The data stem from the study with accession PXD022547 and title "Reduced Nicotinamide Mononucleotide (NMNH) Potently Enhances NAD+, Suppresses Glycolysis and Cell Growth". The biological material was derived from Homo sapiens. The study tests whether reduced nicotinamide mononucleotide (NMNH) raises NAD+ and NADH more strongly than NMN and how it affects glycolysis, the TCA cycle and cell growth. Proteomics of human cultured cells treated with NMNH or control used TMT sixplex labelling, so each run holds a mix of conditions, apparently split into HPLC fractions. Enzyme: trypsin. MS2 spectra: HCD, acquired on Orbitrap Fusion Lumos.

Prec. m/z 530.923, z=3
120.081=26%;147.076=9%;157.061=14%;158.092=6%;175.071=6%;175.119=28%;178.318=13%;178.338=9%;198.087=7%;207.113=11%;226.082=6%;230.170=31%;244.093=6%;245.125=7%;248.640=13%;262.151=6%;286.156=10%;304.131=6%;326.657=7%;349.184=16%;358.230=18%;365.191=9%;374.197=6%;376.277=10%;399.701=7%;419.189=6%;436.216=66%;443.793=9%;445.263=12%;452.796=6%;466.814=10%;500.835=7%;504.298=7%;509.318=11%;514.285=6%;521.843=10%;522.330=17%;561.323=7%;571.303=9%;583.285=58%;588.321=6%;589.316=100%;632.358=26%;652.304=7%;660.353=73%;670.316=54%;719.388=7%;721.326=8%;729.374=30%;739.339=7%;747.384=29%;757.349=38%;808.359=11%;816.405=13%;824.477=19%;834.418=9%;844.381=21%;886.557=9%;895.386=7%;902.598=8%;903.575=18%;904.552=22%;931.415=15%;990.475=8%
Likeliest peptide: [TMT6plex]-QSSGASSSSFSSSR
Reliability: confident
Could also be: none
Mods: a TMT 6/10/11-plex tag on the N-terminus
Molecular formula: C60[13C]4H104N19[15N]O27
Calculated mass: 1589.7484 Da
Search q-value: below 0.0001
Taxon: Homo sapiens
Peak identities: 175.119 y1, 262.151 y2, 349.184 y3, 436.216 y4, 583.285 y5, 670.316 y6, 757.349 y7, 844.381 y8, 931.415 y9, 358.230 b1, 445.263 b2, 589.316 b4, 660.353 b5, 747.384 b6, 834.418 b7, 158.092 y1-NH3, 245.125 y2-NH3, 419.189 y4-NH3, 652.304 y6-H2O, 326.657 y6-H2O²⁺, 739.339 y7-H2O, 514.285 b3-H2O, 571.303 b4-H2O, 729.374 b6-H2O, 816.405 b7-H2O, 990.475 b9-H2O, 504.298 a3, 561.323 a4, 632.358 a5, 719.388 a6, 147.076 int. SS-CO, 157.061 int. SS-H2O, 175.071 int. SS, 120.081 F immonium, 230.170 cleaved tag